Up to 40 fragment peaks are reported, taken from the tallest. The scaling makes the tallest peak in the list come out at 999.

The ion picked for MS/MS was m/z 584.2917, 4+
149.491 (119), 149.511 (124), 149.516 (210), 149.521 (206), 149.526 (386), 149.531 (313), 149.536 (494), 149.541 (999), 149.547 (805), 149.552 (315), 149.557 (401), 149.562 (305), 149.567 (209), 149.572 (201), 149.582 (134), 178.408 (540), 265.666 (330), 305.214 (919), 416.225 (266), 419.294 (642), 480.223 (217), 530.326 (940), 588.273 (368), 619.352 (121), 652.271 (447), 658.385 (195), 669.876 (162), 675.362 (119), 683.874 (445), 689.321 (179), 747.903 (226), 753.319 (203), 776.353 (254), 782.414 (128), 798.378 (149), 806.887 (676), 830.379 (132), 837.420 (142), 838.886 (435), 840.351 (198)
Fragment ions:
b2 530.33
intact tag 305.21
y15-64^2 806.89
y6 652.27
b9^2 683.87
y15^2 838.89
y6-64 588.27
y4-64 416.23
y8-64 776.35
b10^2 747.90
y4 480.22
y7 753.32
y8 840.35
b3 658.39
y7-64 689.32
y15-17^2 830.38
b11-18^2 782.41
b8^2 619.35
b9-17^2 675.36
Best candidate: [TMTpro]-PQQPTRPQEQSTGDTM[Oxidation]GR - strong, 90%
PTMs: a TMTpro tag on the N-terminus and oxidation on M16
Formula: C88[13C]7H157N29[15N]2O35S
Calculated mass: 2333.1355 Da
Precursor mass error: +1.0 ppm
Backbone bonds with an ion: 8 of 17
Residues the ladder does not order: P1-Q2, P4-Q8, G13-D14, T15-R18

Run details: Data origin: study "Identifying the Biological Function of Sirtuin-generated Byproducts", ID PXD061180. Species of origin: Homo sapiens. Proteins were proteolysed with trypsin. The mass spectrometer used was Orbitrap Fusion Lumos, with HCD as the fragmentation method.